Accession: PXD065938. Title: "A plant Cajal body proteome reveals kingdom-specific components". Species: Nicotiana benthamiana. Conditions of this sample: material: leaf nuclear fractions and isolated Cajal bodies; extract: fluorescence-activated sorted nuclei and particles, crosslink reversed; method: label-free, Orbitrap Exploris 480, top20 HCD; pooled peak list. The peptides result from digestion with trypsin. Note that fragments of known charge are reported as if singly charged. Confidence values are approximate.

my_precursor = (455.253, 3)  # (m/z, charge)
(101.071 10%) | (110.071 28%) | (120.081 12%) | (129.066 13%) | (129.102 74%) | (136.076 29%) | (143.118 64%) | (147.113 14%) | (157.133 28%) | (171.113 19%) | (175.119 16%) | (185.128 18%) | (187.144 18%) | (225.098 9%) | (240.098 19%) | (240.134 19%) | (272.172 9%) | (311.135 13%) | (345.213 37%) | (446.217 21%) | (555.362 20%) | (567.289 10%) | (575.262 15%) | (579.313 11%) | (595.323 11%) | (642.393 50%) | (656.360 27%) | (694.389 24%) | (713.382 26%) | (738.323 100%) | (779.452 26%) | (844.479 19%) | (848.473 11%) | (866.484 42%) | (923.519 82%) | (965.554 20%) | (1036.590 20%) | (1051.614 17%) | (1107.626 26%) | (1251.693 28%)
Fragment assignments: 175.119 (y1 +R) | 272.172 (y2 +P) | 555.362 (y5 +GLL) | 642.393 (y6 +S) | 779.452 (y7 +H) | 866.484 (y8 +S) | 965.554 (y9 +V) | 1036.590 (y10 +A) | 1107.626 (y11 +A) | 595.323 (b12^2) | 848.473 (y8-H2O) | 240.098 (b2-NH3) | 311.135 (b3-NH3) | 567.289 (b6-H2O) | 101.071 (a1) | 110.071 (immonium H)
Assignment: QQAAVSHSGLLPR (confidence 99%)
Modified residues: none; Calculated monoisotopic mass: 1362.7368 Da; Bonds covered: 9 of 12; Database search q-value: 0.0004